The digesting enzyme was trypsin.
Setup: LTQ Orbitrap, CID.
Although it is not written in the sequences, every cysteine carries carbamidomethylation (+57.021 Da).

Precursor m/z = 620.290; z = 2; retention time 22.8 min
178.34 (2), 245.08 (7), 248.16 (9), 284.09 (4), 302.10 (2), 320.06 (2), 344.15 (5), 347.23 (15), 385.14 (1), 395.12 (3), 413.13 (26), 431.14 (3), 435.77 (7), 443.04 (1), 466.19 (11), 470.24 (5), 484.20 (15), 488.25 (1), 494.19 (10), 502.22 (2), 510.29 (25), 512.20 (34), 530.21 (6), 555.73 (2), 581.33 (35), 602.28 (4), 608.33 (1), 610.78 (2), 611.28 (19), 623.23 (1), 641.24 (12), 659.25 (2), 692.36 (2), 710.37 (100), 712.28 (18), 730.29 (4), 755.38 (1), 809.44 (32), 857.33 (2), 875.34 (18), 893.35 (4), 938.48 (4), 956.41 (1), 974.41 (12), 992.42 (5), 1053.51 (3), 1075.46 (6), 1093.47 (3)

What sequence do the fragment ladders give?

The precursor is at m/z 620.290, its charge is 2+, and its neutral mass is 1238.565 Da.

y series (read from the C-terminus; start 19.018, water plus a proton):
y2 248.16: +229.14 = a gap consistent with K + T
y3 347.23: +99.07 = V
y4 510.29: +163.06 = Y
y5 581.33: +71.04 = A
y6 710.37: +129.04 = E
y7 809.44: +99.07 = V
y8 938.48: +129.04 = E
y9 1053.51: +115.03 = D
MH+ exceeds the last y ion by 186.06, corresponding to a gap consistent with W, or A + D, or E + G

Series: b; read from: N-terminus; start: a proton (1.007):
b? 302.10: +301.09 = a gap consistent with D + W
b? 431.14: +129.04 = E
b? 530.21: +99.07 = V
b? 659.25: +129.04 = E
b? 730.29: +71.04 = A
b? 893.35: +163.06 = Y
b? 992.42: +99.07 = V
b? 1093.47: +101.05 = T
(MH+ - H2O) less the final b ion: 128.09 = K

Partial sequence: [gap 186.06]DEVEAYVTK.

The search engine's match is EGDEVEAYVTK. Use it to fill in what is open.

186.06: EG, 186.064 by calculation
Whole peptide: calculated 1238.567 Da, measured 1238.565.

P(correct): 99%
Ion assignments:
- y6+, 710.37
- y5+, 581.33
- b5-H2O+, 512.20
- y7+, 809.44
- b4-H2O+, 413.13
- y4+, 510.29
- precursor-H2O++, 611.28
- b7-H2O+, 712.28
- b8-H2O+, 875.34
- y3+, 347.23
- b9-H2O+, 974.41
- b6-H2O+, 641.24
- y2+, 248.16
- int. DE, 245.08
- b10-H2O+, 1075.46
- b5+, 530.21
- b9+, 992.42
- int. DEV, 344.15
- b3-H2O+, 284.09
- y8+, 938.48
- b7+, 730.29
- b8+, 893.35
- b4+, 431.14
- b10+, 1093.47
- y9+, 1053.51
- y6-H2O+, 692.36
- b6+, 659.25
- b3+, 302.10
- a5+, 502.22